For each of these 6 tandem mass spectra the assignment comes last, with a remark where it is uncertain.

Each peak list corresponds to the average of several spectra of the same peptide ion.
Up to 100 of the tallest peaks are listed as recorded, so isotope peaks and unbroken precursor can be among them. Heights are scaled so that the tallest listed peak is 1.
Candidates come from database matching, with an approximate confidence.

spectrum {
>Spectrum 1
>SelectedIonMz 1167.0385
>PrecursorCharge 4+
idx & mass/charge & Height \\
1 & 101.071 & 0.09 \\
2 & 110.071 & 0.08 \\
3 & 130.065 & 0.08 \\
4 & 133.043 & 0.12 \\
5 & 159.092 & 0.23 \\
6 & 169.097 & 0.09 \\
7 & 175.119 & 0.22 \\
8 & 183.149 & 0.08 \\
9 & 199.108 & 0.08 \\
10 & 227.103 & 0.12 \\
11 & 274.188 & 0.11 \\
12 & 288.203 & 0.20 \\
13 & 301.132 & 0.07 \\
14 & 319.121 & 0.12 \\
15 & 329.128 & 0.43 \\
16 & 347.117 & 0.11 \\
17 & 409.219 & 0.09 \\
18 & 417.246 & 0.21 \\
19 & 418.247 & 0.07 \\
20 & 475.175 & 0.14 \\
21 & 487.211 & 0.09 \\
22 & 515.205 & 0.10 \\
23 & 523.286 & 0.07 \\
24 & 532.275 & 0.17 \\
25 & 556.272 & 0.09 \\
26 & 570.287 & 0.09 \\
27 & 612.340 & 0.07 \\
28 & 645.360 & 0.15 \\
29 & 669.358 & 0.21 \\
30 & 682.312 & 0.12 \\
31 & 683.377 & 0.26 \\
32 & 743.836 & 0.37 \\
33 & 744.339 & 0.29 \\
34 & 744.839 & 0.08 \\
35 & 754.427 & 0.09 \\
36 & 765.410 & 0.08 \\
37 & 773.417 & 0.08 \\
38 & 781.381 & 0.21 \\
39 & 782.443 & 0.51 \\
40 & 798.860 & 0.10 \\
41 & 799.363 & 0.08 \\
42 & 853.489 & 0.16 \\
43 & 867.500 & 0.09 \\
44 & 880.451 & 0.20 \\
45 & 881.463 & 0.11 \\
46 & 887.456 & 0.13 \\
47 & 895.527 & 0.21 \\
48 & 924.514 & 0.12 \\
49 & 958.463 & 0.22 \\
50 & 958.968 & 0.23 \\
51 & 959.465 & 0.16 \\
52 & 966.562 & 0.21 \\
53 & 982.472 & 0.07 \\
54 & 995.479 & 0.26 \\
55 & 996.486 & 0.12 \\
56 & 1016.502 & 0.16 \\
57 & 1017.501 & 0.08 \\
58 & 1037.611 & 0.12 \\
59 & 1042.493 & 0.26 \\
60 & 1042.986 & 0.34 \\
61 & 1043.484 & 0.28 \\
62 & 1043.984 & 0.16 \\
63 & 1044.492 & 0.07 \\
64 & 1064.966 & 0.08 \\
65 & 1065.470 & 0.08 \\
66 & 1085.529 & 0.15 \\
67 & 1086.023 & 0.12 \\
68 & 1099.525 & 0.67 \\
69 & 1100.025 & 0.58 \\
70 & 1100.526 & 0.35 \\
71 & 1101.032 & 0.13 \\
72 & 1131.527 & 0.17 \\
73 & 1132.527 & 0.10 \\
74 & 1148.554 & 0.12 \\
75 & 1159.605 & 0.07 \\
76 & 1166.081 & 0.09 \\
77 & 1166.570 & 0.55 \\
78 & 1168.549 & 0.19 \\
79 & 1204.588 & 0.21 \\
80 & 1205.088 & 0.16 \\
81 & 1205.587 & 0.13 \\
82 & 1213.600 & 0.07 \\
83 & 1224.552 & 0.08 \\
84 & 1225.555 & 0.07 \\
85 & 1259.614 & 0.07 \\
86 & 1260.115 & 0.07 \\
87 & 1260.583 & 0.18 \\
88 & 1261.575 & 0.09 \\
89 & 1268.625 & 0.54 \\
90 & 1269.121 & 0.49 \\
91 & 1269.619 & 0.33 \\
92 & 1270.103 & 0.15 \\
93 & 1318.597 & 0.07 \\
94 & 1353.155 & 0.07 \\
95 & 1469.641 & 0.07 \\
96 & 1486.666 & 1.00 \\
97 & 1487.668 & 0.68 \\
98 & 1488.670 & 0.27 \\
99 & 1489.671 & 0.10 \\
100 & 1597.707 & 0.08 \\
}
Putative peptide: GITHGSEVVN(+0.98)GGDLAFDREEIPLQPAC(+57.02)WQ(+0.98)PEEDENQLDELR, 0.65; alternatively GITHGSEVVN(+0.98)GGDLAFDREEIPLQ(+0.98)PAC(+57.02)WQPEEDENQLDELR, 0.20; alternatively GITHGSEVVN(+0.98)GGDLAFDR(+0.98)EEIPLQPAC(+57.02)WQPEEDENQLDELR, 0.15
Annotation for the first candidate:
* 175.119 = y_1
* 288.203 = y_2
* 417.246 = y_3
* 532.275 = y_4
* 645.360 = y_5
* 773.417 = y_6
* 887.456 = y_7
* 1016.502 = y_8
* 1131.527 = y_9
* 1260.583 = y_10
* 1486.666 = y_12
* 743.836 = y_12 2+
* 409.219 = b_4
* 682.312 = b_7
* 781.381 = b_8
* 880.451 = b_9
* 995.479 = b_10
* 1224.552 = b_13
* 1099.525 = b_21 2+
* 1204.588 = b_23 2+
* 1268.625 = b_24 2+
* 1469.641 = y_12-NH3
* 1597.707 = y_13-H2O
* 1259.614 = b_24-H2O 2+
* 169.097 = internal-PA
* 199.108 = internal-Q(+0.98)P-CO
* 227.103 = internal-Q(+0.98)P
* 319.121 = internal-C(+57.02)W-CO
* 329.128 = internal-PAC(+57.02)
* 347.117 = internal-C(+57.02)W
* 515.205 = internal-PAC(+57.02)W
* 101.071 = imm. Q
* 110.071 = imm. H
* 133.043 = imm. C(cam)
* 159.092 = imm. W
* 418.247 = y_3 isotope
* 744.339 = y_12 2+ isotope
* 744.839 = y_12 2+ 2nd isotope
* 881.463 = b_9 isotope
* 996.486 = b_10 isotope
* 1017.501 = y_8 isotope
* 1100.025 = b_21 2+ isotope
* 1100.526 = b_21 2+ 2nd isotope
* 1101.032 = b_21 2+ 3rd isotope
* 1132.527 = y_9 isotope
* 1205.088 = b_23 2+ isotope
* 1205.587 = b_23 2+ 2nd isotope
* 1225.555 = b_13 isotope
* 1260.115 = b_24-H2O 2+ isotope
* 1261.575 = y_10 isotope
* 1269.121 = b_24 2+ isotope
* 1269.619 = b_24 2+ 2nd isotope
* 1270.103 = b_24 2+ 3rd isotope
* 1487.668 = y_12 isotope
* 1488.670 = y_12 2nd isotope
* 1489.671 = y_12 3rd isotope

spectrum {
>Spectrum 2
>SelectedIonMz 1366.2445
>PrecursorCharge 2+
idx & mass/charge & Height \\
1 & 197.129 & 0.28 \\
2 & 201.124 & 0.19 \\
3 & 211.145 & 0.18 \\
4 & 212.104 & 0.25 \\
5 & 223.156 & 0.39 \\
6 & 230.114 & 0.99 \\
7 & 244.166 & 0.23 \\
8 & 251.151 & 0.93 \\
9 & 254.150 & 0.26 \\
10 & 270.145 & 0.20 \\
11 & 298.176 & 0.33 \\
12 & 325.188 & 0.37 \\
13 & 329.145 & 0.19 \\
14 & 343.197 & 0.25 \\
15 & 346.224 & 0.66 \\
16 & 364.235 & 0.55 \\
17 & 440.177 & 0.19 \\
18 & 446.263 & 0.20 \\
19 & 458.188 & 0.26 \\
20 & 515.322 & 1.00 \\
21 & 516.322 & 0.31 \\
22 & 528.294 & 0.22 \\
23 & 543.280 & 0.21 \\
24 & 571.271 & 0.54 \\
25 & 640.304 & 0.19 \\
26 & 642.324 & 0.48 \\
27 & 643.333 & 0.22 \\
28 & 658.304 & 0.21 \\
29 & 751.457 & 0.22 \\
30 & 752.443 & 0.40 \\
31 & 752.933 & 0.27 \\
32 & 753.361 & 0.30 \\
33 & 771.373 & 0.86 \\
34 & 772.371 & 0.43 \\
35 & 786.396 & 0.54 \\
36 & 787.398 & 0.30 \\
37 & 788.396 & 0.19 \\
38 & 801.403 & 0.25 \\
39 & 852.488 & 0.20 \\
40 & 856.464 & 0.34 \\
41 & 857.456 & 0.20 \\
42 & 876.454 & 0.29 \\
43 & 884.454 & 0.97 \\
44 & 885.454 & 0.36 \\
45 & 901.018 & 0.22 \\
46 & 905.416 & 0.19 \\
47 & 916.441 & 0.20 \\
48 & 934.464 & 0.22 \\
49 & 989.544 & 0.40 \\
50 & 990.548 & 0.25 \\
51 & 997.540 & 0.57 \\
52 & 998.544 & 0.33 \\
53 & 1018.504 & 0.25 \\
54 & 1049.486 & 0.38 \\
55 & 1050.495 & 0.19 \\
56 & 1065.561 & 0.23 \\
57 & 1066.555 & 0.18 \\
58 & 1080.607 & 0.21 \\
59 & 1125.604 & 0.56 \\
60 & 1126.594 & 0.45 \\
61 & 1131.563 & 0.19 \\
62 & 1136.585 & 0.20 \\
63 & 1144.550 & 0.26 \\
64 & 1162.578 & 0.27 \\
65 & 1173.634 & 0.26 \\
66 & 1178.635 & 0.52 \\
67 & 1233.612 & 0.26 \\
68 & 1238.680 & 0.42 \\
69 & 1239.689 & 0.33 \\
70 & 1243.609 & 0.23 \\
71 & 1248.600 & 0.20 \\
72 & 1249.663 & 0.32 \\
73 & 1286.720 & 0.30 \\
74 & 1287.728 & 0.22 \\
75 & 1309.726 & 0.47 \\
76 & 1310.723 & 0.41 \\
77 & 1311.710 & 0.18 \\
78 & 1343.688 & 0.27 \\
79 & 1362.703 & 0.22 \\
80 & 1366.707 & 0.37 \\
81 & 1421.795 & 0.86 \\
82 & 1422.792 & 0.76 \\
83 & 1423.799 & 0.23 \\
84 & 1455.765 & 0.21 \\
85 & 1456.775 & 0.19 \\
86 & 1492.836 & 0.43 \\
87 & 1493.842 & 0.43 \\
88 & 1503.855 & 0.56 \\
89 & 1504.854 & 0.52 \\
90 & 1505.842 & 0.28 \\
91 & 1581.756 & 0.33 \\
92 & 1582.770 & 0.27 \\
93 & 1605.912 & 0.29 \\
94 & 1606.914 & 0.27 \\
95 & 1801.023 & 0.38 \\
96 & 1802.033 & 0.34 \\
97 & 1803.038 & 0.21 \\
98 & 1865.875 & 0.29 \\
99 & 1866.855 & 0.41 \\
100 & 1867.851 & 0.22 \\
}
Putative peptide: HLIYDEILQLAPAGAFN(+0.98)LHGSLLPK, 0.99
PTMs: deamidation on N17 | Molecular formula: C128H199N31O35 | Theoretical neutral mass: 2730.4745 Da
Annotation:
* 244.166 = y_2
* 751.457 = y_7
* 1493.842 = y_15
* 251.151 = b_2
* 364.235 = b_3
* 642.324 = b_5
* 771.373 = b_6
* 884.454 = b_7
* 997.540 = b_8
* 1125.604 = b_9
* 1238.680 = b_10
* 1309.726 = b_11
* 1605.912 = b_15
* 934.464 = b_17 2+
* 1131.563 = b_21 2+
* 346.224 = b_3-H2O
* 753.361 = b_6-H2O
* 223.156 = a_2
* 856.464 = a_7
* 643.333 = b_5 isotope
* 772.371 = b_6 isotope
* 857.456 = a_7 isotope
* 885.454 = b_7 isotope
* 998.544 = b_8 isotope
* 1126.594 = b_9 isotope
* 1239.689 = b_10 isotope
* 1310.723 = b_11 isotope
* 1311.710 = b_11 2nd isotope
* 1606.914 = b_15 isotope

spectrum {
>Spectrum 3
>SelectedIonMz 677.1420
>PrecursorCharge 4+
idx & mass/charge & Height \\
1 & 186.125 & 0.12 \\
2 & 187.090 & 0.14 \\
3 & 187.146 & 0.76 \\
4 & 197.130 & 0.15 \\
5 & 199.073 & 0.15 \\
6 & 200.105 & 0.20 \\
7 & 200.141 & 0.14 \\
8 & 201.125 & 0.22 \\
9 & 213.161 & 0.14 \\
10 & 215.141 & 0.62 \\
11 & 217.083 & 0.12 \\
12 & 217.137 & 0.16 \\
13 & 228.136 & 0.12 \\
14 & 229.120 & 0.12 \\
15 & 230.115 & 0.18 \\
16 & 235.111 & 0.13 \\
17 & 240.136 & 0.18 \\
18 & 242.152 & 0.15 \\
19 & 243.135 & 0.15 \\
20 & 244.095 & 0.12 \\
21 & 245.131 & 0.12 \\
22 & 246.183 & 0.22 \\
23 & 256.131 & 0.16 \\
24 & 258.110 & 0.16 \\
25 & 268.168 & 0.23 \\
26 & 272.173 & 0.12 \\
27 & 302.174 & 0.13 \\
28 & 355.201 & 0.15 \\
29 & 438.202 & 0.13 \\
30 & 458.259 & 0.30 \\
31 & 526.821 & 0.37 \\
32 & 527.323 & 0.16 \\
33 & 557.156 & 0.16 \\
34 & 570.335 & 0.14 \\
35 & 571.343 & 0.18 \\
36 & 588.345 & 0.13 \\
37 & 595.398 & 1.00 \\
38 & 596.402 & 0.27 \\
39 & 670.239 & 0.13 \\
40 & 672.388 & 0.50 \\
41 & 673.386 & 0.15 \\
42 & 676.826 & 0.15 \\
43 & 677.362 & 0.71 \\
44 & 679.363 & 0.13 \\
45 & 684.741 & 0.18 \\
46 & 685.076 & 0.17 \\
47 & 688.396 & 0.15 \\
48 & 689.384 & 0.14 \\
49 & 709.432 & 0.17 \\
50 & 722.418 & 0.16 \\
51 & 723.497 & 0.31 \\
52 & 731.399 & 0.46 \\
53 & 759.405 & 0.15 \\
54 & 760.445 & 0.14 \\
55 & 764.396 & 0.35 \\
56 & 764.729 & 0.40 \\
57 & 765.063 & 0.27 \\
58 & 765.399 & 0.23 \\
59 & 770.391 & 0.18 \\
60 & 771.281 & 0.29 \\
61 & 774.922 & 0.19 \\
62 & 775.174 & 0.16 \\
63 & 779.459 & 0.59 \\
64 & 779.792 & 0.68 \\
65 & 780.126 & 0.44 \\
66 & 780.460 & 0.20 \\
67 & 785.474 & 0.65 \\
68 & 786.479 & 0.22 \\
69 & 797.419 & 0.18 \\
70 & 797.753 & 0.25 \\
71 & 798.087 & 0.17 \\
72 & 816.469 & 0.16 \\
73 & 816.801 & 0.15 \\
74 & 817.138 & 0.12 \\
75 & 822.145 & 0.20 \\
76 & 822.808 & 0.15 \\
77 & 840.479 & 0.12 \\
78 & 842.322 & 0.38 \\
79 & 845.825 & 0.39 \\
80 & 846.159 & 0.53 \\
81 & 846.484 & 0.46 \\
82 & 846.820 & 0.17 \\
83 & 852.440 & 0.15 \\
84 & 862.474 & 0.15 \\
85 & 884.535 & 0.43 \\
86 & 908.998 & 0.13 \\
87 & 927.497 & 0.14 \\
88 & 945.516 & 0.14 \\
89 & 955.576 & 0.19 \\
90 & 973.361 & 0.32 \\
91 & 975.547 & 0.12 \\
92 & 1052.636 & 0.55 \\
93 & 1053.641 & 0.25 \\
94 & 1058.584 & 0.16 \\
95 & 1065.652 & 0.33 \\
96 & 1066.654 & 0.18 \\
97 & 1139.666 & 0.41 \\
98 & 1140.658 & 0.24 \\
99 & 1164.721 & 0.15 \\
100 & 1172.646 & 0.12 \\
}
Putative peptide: GIAQGNILFRGESVVVNEVKPLLPR, 0.99
PTMs: none | Molecular formula: C122H205N35O34 | Theoretical neutral mass: 2704.5388 Da
Annotation:
* 272.173 = y_2
* 595.398 = y_5
* 723.497 = y_6
* 1065.652 = y_9
* 1164.721 = y_10
* 684.741 = y_18 3+
* 760.445 = y_20 3+
* 779.459 = y_21 3+
* 822.145 = y_22 3+
* 845.825 = y_23 3+
* 242.152 = b_3
* 596.402 = y_5 isotope
* 685.076 = y_18 3+ isotope
* 779.792 = y_21 3+ isotope
* 780.126 = y_21 3+ 2nd isotope
* 780.460 = y_21 3+ 3rd isotope
* 846.159 = y_23 3+ isotope
* 846.484 = y_23 3+ 2nd isotope
* 846.820 = y_23 3+ 3rd isotope
* 1066.654 = y_9 isotope

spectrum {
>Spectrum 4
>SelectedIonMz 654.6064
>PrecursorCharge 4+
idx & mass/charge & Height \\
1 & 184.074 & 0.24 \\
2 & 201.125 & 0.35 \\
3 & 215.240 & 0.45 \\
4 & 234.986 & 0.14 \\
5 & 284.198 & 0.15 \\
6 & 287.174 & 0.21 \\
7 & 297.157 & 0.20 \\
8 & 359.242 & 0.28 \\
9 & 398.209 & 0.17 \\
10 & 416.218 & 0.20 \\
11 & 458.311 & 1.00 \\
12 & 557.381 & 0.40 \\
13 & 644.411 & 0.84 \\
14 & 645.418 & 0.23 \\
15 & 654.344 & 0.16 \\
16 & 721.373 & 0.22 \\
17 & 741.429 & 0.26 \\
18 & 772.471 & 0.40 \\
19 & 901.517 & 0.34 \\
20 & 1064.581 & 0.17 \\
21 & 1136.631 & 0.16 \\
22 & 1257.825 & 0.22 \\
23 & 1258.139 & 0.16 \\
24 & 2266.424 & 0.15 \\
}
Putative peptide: GSGLTPAQALDKLDALYEQSVVALR, 0.90
PTMs: none | Molecular formula: C115H191N31O38 | Theoretical neutral mass: 2614.3966 Da
Annotation:
* 359.242 = y_3
* 458.311 = y_4
* 557.381 = y_5
* 644.411 = y_6
* 772.471 = y_7
* 901.517 = y_8
* 1064.581 = y_9
* 416.218 = b_5
* 184.074 = b_3-H2O
* 297.157 = b_4-H2O
* 398.209 = b_5-H2O
* 284.198 = internal-VAL
* 645.418 = y_6 isotope

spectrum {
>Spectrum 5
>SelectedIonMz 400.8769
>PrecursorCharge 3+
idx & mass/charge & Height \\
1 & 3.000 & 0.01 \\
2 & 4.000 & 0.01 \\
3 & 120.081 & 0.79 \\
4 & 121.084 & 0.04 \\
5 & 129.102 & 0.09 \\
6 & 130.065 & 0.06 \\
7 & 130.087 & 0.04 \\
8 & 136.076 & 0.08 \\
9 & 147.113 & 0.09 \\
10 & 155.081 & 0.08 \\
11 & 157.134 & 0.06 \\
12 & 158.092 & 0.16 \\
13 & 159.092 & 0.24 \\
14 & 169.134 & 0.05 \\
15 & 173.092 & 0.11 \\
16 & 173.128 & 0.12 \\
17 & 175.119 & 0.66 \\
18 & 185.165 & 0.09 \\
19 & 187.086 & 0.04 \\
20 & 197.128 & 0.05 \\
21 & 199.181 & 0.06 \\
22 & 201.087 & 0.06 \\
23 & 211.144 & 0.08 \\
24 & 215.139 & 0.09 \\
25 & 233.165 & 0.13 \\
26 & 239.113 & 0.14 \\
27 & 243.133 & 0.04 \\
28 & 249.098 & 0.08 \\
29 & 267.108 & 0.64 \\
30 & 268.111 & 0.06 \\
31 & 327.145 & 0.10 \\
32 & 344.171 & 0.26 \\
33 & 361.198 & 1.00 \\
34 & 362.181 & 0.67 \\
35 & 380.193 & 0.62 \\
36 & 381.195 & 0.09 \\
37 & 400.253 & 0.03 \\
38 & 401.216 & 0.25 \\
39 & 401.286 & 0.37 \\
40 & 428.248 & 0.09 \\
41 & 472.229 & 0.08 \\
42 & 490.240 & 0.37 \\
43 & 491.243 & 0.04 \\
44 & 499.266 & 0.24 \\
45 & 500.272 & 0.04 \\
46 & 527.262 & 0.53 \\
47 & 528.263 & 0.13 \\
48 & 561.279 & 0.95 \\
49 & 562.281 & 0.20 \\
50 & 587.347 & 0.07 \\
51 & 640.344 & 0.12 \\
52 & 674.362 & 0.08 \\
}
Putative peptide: HELFIAEWR, 0.99
PTMs: none | Molecular formula: C57H81N15O14 | Theoretical neutral mass: 1199.6087 Da
Annotation:
* 175.119 = y_1
* 361.198 = y_2
* 490.240 = y_3
* 561.279 = y_4
* 674.362 = y_5
* 267.108 = b_2
* 380.193 = b_3
* 527.262 = b_4
* 640.344 = b_5
* 158.092 = y_1-NH3
* 344.171 = y_2-NH3
* 472.229 = y_3-H2O
* 249.098 = b_2-H2O
* 362.181 = b_3-H2O
* 239.113 = a_2
* 499.266 = a_4
* 173.092 = internal-AE-CO
* 201.087 = internal-AE
* 215.139 = internal-EL-CO
* 243.133 = internal-EL
* 120.081 = imm. F
* 159.092 = imm. W
* 121.084 = imm. F isotope
* 268.111 = b_2 isotope
* 381.195 = b_3 isotope
* 491.243 = y_3 isotope
* 500.272 = a_4 isotope
* 528.263 = b_4 isotope
* 562.281 = y_4 isotope

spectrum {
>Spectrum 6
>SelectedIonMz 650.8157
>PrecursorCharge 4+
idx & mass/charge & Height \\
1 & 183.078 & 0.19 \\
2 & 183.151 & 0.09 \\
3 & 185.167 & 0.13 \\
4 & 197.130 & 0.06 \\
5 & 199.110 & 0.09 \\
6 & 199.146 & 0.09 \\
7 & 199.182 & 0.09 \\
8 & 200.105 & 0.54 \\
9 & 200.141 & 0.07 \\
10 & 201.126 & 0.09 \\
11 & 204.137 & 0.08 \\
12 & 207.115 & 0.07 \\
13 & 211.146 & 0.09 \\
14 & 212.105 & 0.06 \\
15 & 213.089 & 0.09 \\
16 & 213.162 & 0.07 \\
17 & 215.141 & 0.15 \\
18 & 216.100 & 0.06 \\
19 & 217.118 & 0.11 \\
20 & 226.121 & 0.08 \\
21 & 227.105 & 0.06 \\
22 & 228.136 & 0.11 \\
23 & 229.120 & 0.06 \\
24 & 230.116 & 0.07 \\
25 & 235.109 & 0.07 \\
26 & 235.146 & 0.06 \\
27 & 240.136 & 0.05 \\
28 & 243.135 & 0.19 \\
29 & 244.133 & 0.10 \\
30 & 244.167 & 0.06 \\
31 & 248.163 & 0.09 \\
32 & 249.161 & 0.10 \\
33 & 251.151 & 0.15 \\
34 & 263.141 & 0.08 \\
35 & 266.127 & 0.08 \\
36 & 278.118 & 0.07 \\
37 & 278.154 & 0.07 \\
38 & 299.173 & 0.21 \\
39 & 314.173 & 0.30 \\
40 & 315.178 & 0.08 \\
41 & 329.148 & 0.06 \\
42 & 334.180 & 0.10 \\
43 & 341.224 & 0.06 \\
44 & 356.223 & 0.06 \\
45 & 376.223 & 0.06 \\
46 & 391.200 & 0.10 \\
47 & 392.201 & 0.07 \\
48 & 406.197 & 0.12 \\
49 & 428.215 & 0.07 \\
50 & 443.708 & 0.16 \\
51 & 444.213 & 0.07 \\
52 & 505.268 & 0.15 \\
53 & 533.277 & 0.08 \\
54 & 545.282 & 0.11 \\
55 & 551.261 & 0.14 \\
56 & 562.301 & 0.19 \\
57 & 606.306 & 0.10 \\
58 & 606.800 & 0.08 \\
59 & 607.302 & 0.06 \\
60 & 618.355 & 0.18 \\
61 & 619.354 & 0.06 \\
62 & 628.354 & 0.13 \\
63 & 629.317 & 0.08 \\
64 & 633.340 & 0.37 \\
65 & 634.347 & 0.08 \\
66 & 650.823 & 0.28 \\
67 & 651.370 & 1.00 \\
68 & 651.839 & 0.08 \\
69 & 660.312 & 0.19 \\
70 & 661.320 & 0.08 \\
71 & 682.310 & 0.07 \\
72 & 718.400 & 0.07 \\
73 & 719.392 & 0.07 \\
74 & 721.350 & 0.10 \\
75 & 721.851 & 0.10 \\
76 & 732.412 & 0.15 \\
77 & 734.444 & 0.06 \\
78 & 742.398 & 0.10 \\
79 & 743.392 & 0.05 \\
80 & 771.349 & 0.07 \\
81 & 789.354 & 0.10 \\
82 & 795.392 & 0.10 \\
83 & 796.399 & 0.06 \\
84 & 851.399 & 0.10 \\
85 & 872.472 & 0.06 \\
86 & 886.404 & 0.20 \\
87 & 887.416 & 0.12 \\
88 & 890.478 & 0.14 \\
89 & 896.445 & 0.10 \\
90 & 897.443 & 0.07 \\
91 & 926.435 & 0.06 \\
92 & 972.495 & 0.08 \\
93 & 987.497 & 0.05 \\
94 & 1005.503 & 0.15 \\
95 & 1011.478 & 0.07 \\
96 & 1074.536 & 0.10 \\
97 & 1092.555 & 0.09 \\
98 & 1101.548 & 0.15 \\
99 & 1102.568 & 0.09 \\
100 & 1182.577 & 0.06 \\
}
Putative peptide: HQDAVMLTDKILAYN(+0.98)PEDNQGAR, 0.99
PTMs: deamidation on N15 | Molecular formula: C110H174N32O39S | Theoretical neutral mass: 2599.2337 Da
Annotation:
* 545.282 = y_5
* 660.312 = y_6
* 789.354 = y_7
* 886.404 = y_8
* 443.708 = y_8 2+
* 266.127 = b_2
* 551.261 = b_5
* 682.310 = b_6
* 795.392 = b_7
* 896.445 = b_8
* 1011.478 = b_9
* 771.349 = y_7-H2O
* 1101.548 = y_20-H2O 2+
* 650.823 = precursor 4+
* 444.213 = y_8 2+ isotope
* 661.320 = y_6 isotope
* 796.399 = b_7 isotope
* 887.416 = y_8 isotope
* 897.443 = b_8 isotope

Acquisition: The sample originates from Escherichia coli. Fragmentation method: HCD.